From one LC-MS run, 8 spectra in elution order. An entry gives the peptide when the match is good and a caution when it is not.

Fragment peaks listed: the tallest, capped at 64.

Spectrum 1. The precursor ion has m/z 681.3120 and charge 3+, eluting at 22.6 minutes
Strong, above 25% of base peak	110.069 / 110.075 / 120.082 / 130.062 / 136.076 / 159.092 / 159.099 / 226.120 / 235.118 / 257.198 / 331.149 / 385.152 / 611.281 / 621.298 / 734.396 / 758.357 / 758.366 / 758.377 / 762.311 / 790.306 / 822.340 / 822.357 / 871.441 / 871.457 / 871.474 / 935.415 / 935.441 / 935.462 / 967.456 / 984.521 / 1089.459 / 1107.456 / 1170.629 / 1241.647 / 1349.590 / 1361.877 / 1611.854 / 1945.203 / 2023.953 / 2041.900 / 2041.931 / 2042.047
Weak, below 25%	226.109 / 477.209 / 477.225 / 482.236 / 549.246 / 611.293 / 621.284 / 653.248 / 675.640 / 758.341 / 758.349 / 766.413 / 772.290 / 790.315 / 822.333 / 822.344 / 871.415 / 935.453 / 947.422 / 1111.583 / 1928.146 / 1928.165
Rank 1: ESWMHHWLLFEM(+15.99)SRH
Posterior probability: 60%
Also possible: something unlisted, 40%
Observed mass: 2040.914 Da
Matched peaks: {"110.069": "immonium H", "120.082": "immonium F", "159.092": "immonium W", "385.152": "b3-H2O", "611.293": "y5-CH4SO", "653.248": "b5-H2O", "675.640": "p-NH3³⁺", "758.357": "y6-CH4SO", "790.306": "b6-H2O", "822.357": "y6", "871.441": "y7-CH4SO", "935.415": "b14-NH3²⁺", "935.441": "y7", "984.521": "y8-CH4SO", "1089.459": "b8-H2O", "1107.456": "b8", "1349.590": "b10-H2O", "2041.931": "p"}

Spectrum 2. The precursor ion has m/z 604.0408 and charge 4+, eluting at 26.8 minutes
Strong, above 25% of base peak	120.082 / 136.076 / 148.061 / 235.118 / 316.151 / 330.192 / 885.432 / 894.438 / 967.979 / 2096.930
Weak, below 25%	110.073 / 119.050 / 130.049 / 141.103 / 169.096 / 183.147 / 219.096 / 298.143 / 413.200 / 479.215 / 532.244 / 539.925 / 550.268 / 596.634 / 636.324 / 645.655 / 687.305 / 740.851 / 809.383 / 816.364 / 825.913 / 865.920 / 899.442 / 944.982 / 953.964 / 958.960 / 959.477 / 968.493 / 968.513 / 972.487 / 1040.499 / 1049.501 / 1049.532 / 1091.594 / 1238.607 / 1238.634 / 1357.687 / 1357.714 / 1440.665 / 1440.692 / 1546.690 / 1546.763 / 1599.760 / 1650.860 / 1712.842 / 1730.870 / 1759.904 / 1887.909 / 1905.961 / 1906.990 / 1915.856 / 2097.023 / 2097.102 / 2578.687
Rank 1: HPISDHEATLRCWALGFYPAE
Posterior probability: 50%
Also possible: HPLSDHEATLRCWALGFYPAE, 50%
Observed mass: 2412.134 Da
Matched peaks, taking the likeliest candidate: {"110.073": "immonium H", "120.082": "immonium F", "130.049": "y1-H2O", "136.076": "immonium Y", "141.103": "int. PA-CO", "148.061": "y1", "169.096": "int. PA", "219.096": "y2", "235.118": "b2", "298.143": "y3-H2O", "316.151": "y3", "330.192": "b3-H2O", "413.200": "int. PISD", "479.215": "y4", "532.244": "b5-H2O", "539.925": "b14³⁺", "550.268": "b5", "596.634": "b16³⁺", "645.655": "b17³⁺", "687.305": "b6", "809.383": "b14²⁺", "816.364": "b7", "865.920": "b15²⁺", "885.432": "b16-H2O²⁺", "894.438": "b16²⁺", "958.960": "b17-H2O²⁺", "959.477": "b17-NH3²⁺", "967.979": "b17²⁺", "968.493": "b17²⁺ iso1", "1040.499": "b18-H2O²⁺", "1049.501": "b18²⁺", "1546.690": "b13", "1599.760": "b14-H2O", "1712.842": "b15-H2O", "1730.870": "b15"}

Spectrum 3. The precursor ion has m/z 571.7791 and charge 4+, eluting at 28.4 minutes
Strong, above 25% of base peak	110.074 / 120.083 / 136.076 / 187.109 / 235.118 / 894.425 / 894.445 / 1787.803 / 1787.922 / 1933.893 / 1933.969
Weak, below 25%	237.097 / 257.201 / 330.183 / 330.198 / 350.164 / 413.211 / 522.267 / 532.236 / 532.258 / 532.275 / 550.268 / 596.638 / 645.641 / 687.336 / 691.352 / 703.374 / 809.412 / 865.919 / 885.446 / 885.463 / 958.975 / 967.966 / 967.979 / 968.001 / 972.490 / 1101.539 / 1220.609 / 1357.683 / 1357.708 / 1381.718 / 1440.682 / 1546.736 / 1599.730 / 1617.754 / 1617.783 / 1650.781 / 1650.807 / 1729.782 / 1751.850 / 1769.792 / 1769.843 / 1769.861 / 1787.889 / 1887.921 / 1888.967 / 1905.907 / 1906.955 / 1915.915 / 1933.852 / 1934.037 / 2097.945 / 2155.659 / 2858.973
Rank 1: HPISDHEATLRCWALGFYPA
Posterior probability: 50%
Also possible: HPLSDHEATLRCWALGFYPA, 50%
Observed mass: 2283.087 Da
Matched peaks, taking the likeliest candidate: {"110.074": "immonium H", "120.083": "immonium F", "136.076": "immonium Y", "187.109": "y2", "235.118": "b2", "330.198": "b3-H2O", "350.164": "y3", "413.211": "int. PISD", "522.267": "a5", "532.258": "b5-H2O", "550.268": "b5", "596.638": "b16³⁺", "645.641": "b17³⁺", "687.336": "b6", "809.412": "b14²⁺", "865.919": "b15²⁺", "885.446": "b16-H2O²⁺", "894.445": "b16²⁺", "958.975": "b17-H2O²⁺", "967.966": "b17²⁺", "1101.539": "b10", "1546.736": "b13", "1599.730": "b14-H2O", "1617.754": "b14", "1769.861": "b16-H2O", "1787.889": "b16", "2097.945": "b18"}

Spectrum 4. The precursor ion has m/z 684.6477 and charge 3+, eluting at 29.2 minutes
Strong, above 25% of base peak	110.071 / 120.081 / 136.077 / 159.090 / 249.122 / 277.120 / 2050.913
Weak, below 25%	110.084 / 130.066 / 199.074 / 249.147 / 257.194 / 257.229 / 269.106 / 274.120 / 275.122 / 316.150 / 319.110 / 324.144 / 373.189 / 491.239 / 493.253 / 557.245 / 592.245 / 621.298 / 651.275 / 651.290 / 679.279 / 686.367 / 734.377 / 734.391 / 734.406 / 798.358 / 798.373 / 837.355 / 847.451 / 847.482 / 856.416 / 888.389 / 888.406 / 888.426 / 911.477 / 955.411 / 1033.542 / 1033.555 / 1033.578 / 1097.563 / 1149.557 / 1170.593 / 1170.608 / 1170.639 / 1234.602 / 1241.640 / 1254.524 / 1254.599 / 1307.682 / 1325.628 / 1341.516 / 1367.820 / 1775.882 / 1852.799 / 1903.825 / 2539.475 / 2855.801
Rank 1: FESWMHHWLLFEM(+15.99)SR
Posterior probability: 90%
Formula: C96H130N24O23S2 | Mass error: +1.5 ppm | Source protein: HLA class II histocompatibility antigen gamma chain (CD74, P04233) | Observed mass: 2050.921 Da
Matched peaks: {"110.071": "immonium H", "120.081": "immonium F", "159.090": "immonium W", "249.122": "a2", "277.120": "b2", "592.245": "int. WMHH", "621.298": "y5-CH4SO", "734.391": "y6-CH4SO", "798.373": "y6", "847.482": "y7-CH4SO", "856.416": "y13-CH4SO²⁺", "888.406": "y13²⁺", "911.477": "y7", "955.411": "b7", "1033.555": "y8-CH4SO", "1097.563": "y8", "1170.608": "y9-CH4SO", "1234.602": "y9", "1254.524": "b9", "1307.682": "y10-CH4SO", "1775.882": "y13"}

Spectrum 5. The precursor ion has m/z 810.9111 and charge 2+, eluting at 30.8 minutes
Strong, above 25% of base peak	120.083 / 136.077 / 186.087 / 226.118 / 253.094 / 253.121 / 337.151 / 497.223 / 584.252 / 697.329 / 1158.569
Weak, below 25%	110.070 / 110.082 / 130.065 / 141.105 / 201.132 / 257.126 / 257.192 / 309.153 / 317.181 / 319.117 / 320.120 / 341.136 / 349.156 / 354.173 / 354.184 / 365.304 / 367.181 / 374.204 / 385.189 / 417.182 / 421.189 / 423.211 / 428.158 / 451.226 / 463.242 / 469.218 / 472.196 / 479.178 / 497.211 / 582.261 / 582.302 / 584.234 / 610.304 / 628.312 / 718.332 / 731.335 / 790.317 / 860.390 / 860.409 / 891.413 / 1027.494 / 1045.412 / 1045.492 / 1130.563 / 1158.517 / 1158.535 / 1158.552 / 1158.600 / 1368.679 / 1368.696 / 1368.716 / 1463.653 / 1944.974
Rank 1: GQYISPFHDIPIYA
Posterior probability: 90%
Formula: C78H109N17O21 | Mass error: +5.7 ppm | Source protein: Inorganic pyrophosphatase (PPA1, Q15181) | Observed mass: 1619.808 Da
Matched peaks: {"110.070": "immonium H", "120.083": "immonium F", "136.077": "immonium Y", "186.087": "b2", "253.121": "y2", "349.156": "b3", "374.204": "int. PIY", "463.242": "y4", "469.218": "int. SPFH", "497.211": "int. PFHD", "610.304": "int. PFHDI", "628.312": "b11²⁺", "1027.494": "b9-H2O", "1045.492": "b9", "1130.563": "a10", "1158.552": "b10", "1368.696": "b12"}

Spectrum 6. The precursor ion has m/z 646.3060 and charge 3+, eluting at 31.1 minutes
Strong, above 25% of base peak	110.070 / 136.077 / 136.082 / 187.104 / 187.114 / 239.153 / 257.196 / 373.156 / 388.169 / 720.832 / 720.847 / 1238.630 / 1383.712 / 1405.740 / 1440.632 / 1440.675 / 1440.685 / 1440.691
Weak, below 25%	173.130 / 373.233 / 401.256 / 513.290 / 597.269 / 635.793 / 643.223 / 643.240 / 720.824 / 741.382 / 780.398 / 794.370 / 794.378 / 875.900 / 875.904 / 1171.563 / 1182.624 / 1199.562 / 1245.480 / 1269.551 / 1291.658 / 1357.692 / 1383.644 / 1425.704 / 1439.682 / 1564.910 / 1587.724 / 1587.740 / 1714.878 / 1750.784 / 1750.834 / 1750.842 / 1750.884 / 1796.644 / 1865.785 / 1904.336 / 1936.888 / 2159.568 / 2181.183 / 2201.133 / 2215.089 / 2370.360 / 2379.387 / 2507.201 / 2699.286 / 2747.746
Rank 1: SDHEATLRCWALGFYPA
Posterior probability: 90%
Formula: C88H125N23O25S | Mass error: +1.2 ppm | Observed mass: 1935.896 Da
Matched peaks: {"110.070": "immonium H", "136.077": "immonium Y", "187.104": "y2", "635.793": "b11²⁺", "720.832": "b13²⁺", "794.370": "b14²⁺", "875.904": "b15²⁺", "1199.562": "b10", "1383.644": "b12", "1440.675": "b13", "1587.740": "b14", "1750.784": "b15", "1936.888": "p"}

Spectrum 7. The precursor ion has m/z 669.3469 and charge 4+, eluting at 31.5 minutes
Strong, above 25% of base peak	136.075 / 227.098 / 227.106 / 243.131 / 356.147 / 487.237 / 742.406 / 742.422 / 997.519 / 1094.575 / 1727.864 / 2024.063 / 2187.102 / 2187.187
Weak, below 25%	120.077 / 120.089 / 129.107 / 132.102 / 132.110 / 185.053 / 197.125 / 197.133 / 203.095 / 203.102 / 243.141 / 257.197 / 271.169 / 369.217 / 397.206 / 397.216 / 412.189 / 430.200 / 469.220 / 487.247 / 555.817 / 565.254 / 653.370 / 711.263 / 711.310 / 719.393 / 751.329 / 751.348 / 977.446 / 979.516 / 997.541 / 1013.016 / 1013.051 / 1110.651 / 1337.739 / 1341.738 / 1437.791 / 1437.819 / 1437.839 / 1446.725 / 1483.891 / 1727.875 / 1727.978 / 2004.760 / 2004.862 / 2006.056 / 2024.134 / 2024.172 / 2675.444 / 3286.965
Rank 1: DDKAKLAPGTIVEVWKDSAYPEEL
Posterior probability: 90%
Formula: C121H188N28O40 | Mass error: +1.8 ppm | Source protein: Beta-hexosaminidase subunit beta (HEXB, P07686) | Observed mass: 2673.358 Da
Matched peaks: {"132.102": "y1", "136.075": "immonium Y", "243.131": "y2-H2O", "356.147": "int. PEE", "369.217": "int. PGTI", "412.189": "b4-H2O", "430.200": "b4", "469.220": "y4-H2O", "487.237": "y4", "555.817": "b11²⁺", "653.370": "b6-H2O", "719.393": "b14²⁺", "742.406": "b7", "979.516": "b10-H2O", "997.541": "b10", "1013.051": "b19²⁺", "1094.575": "b20²⁺", "1110.651": "b11", "1437.791": "b14"}

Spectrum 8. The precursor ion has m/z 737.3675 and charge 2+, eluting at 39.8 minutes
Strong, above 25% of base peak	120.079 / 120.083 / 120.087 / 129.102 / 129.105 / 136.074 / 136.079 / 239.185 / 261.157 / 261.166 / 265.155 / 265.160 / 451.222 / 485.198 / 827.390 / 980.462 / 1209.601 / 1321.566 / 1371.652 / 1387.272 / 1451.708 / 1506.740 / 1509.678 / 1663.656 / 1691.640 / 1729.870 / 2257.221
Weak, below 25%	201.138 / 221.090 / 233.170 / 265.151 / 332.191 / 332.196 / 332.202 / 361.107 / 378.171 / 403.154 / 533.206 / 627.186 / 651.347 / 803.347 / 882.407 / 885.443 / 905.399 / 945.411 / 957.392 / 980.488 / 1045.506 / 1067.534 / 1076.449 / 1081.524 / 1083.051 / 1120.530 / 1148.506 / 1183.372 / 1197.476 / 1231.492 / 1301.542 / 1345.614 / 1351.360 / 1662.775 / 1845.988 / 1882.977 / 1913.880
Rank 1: FIAVGYVDDTQFV
Posterior probability: 99%
Formula: C70H100N14O21 | Mass error: +1.2 ppm | Source protein: HLA class I histocompatibility antigen, A alpha chain (HLA-A, P04439) | Observed mass: 1472.720 Da
Matched peaks: {"120.079": "immonium F", "136.074": "immonium Y", "233.170": "a2", "261.157": "b2", "265.155": "y2", "332.196": "b3", "378.171": "int. YVD", "651.347": "b6", "980.462": "b9", "1081.524": "b10", "1209.601": "b11"}

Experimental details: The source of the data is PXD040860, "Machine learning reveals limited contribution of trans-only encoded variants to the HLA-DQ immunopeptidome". Biological source: Homo sapiens. Recorded for this sample: run type: fraction series; strain: IHW09004; material: HLA-homozygous B lymphoblastoid cells; medium: RPMI with 15% fetal bovine serum and sodium pyruvate; extract: HLA-DQ-bound peptides (SPVL3 antibody affinity eluate); fraction: RP-HPLC fraction 25. These are peptides measured without any protease digest. The mass spectrometer used for acquisition was TripleTOF 5600.